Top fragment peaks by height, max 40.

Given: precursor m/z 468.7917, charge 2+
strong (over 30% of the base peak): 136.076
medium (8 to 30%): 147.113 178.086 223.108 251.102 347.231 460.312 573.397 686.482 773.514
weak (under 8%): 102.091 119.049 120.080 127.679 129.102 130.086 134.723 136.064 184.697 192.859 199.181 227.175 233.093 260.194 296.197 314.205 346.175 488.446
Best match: YSLLTLVK
Posterior probability: 0.98
Modified residues: none
Formula: C45H77N9O12
Mass error: -0.3 ppm
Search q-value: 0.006
Interpreted peaks:
147.113	y1
460.312	y4
573.397	y5
686.482	y6
773.514	y7
251.102	b2
129.102	y1-H2O
130.086	y1-NH3
233.093	b2-H2O
346.175	b3-H2O
223.108	a2
199.181	internal LL-CO
227.175	internal LL
296.197	internal SLL-H2O
314.205	internal SLL
136.076	Y immonium

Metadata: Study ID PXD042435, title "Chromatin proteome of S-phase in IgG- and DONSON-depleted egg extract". The sample was obtained from Xenopus laevis. Sample conditions: material: egg extract replicating chromatin; fraction: band 07. Proteins were proteolysed with trypsin. Analysis was carried out on Orbitrap Fusion Lumos.